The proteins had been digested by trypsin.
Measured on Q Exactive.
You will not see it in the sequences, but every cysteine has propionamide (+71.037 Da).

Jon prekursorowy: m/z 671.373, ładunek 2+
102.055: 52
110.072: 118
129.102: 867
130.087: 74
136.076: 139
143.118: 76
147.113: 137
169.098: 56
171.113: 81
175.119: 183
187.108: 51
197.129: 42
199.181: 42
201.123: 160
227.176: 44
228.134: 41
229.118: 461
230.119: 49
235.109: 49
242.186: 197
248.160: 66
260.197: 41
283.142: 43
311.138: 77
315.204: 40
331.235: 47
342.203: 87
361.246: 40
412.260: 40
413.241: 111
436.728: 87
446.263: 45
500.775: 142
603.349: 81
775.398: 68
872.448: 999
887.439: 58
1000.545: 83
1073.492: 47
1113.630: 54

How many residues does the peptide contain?
Number of residues: 12.

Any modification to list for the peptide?
No, there is none to report.

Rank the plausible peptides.
VEIKPGDEVTVR
Confidence: 99%

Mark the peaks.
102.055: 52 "imm. E"
110.072: 118 "?"
129.102: 867 "?"
130.087: 74 "?"
136.076: 139 "?"
143.118: 76 "?"
147.113: 137 "?"
169.098: 56 "?"
171.113: 81 "?"
175.119: 183 "y1"
187.108: 51 "?"
197.129: 42 "?"
199.181: 42 "?"
201.123: 160 "a2"
227.176: 44 "?"
228.134: 41 "?"
229.118: 461 "b2"
230.119: 49 "?"
235.109: 49 "?"
242.186: 197 "internal-IK"
248.160: 66 "?"
260.197: 41 "?"
283.142: 43 "?"
311.138: 77 "?"
315.204: 40 "?"
331.235: 47 "?"
342.203: 87 "b3"
361.246: 40 "?"
412.260: 40 "?"
413.241: 111 "?"
436.728: 87 "y8^2+"
446.263: 45 "?"
500.775: 142 "y9^2+"
603.349: 81 "y5"
775.398: 68 "y7"
872.448: 999 "y8"
887.439: 58 "?"
1000.545: 83 "y9"
1073.492: 47 "?"
1113.630: 54 "y10"